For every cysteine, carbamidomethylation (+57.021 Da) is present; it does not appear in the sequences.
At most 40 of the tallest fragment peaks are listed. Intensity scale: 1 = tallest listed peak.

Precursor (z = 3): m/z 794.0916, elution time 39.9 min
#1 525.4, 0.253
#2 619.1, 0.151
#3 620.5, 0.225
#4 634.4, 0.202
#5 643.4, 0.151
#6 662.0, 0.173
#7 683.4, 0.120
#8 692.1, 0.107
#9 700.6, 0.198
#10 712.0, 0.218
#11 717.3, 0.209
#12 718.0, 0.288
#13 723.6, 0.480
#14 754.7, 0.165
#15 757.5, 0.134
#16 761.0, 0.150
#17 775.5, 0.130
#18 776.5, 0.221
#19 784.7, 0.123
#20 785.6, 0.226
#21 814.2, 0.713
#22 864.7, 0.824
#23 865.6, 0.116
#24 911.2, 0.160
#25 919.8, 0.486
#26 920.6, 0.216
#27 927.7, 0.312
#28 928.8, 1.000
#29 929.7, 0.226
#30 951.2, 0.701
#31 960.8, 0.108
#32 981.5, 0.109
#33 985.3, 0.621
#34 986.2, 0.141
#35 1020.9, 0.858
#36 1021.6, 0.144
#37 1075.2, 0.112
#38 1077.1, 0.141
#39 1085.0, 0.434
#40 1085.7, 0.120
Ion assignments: [(525.4, "b5"), (620.5, "y11^2"), (643.4, "y6"), (700.6, "y12^2"), (723.6, "y20^3"), (785.6, "y14^2"), (814.2, "y15^2"), (864.7, "y16^2"), (928.8, "y17^2"), (981.5, "b10"), (985.3, "y18^2"), (1020.9, "y19^2"), (1085.0, "y20^2")]
Sequence: VLQALQTGGLCPANWKPGQKTL
P(correct): 90%
Elemental formula: C106H174N30O30S
Monoisotopic mass: 2379.2733 Da
Error: -8.5 ppm
Bond coverage: 10 of 21
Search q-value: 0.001
From protein: Putative peroxiredoxin YkuU (ykuU, O34564)
Protein's organism: Bacillus subtilis
Observed mass: 2379.253 Da
Order not shown by the fragments: V1-L2, G9-L10, P12-K16, P17-L22

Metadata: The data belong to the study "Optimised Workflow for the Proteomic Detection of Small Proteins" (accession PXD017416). Organism(s): Bacillus subtilis subsp. subtilis str. 168. Recorded for this sample: strain: 168 trp+; material: cells (intracellular proteins); extract: Arg-C digest; method: LTQ Orbitrap Elite, CID. Fragmentation technique: CID. Fragment m/z values are accurate only to about 0.5.